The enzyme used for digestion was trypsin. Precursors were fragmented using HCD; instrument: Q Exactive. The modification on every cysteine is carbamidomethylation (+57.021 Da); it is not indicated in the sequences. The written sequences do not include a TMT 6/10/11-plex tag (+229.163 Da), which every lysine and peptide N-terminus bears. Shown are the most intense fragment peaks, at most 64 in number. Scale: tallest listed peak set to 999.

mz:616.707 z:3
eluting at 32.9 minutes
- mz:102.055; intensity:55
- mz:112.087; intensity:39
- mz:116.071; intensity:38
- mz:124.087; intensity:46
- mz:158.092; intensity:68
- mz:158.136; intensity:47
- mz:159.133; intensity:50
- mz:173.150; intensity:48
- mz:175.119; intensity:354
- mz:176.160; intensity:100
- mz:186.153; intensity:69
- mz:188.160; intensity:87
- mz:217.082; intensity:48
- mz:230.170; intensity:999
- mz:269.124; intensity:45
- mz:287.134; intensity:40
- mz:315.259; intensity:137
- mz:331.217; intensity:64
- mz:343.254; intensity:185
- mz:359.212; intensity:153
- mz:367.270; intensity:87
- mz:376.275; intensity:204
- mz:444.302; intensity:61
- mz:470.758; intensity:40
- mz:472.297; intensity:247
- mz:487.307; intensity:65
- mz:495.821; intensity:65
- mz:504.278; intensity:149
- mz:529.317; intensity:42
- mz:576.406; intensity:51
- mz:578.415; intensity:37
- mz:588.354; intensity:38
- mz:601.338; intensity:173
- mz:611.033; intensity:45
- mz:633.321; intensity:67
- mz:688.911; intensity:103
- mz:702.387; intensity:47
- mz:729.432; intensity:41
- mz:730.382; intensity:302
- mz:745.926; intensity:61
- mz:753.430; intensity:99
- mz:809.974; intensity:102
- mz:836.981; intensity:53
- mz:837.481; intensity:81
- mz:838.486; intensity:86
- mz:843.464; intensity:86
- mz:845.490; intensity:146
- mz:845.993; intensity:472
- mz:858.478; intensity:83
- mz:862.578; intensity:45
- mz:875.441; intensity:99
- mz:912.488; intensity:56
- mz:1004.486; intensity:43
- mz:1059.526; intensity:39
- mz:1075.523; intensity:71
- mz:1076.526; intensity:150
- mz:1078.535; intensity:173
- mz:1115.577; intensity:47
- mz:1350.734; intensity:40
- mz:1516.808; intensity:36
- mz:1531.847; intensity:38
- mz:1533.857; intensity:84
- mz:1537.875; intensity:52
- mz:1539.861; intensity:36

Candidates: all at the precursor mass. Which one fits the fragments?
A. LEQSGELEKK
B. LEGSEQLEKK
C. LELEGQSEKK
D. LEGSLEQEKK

The answer is LEGSLEQEKK, option D. The b and y ions that match come to 8 for A, 9 for B, 8 for C and 12 for D.

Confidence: 99%
Fragment annotation: E immonium 102.055; intact tag 230.170; a1 315.259; b1 343.254; y2^2 367.270; y1 376.275; a2 444.302; b2 472.297; y4-17^2 487.307; y4^2 495.821; b3 529.317; prec-17^3 611.033; y8^2 688.911; b5 729.432; y9^2 753.430; b6 858.478; y3 862.578; b8 1115.577